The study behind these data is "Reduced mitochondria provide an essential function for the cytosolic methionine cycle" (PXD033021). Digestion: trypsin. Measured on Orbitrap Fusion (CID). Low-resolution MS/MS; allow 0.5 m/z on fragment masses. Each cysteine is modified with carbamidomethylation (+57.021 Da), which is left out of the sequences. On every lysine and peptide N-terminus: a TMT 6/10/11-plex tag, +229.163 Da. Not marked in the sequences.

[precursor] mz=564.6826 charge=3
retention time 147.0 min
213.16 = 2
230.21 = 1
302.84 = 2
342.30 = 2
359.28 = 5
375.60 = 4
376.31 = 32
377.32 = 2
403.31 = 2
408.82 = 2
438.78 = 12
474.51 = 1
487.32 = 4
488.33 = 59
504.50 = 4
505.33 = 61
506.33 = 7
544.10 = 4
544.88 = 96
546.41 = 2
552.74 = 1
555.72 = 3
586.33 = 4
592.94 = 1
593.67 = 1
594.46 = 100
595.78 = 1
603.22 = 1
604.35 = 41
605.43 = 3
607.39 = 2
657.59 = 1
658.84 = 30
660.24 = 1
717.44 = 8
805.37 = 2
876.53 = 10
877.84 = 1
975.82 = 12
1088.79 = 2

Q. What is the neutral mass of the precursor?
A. By the relation M = (m/z − 1.00728) × 3, M is 1691.026 Da.

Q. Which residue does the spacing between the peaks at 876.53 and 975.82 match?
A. The distance between the peaks is 99.29, which fits the residue mass of valine (V), 99.07.

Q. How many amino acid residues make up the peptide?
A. 11 residues long.

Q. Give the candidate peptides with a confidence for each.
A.
1. YVDVVAVLVEK | 0.99

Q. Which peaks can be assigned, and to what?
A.
376.31 y1+
505.33 y2+
604.35 y3+
717.44 y4+
408.82 y5++
403.31 b5++
876.53 b6+
438.78 b6++
975.82 b7+
488.33 b7++
1088.79 b8+
544.88 b8++
594.46 b9++
658.84 b10++
487.32 y2-H2O+
586.33 y3-H2O+
377.32 y1+ isotope
506.33 y2+ isotope
605.43 y3+ isotope

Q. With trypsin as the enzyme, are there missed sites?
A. There are none.

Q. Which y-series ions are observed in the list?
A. y1, y2, y3, y4 and y5.

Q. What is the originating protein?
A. Heat shock 70 kDa protein (PAPYR_5840, A0ABQ8UL59), residues 488 to 498.

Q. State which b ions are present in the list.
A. b5, b6, b7, b8, b9 and b10.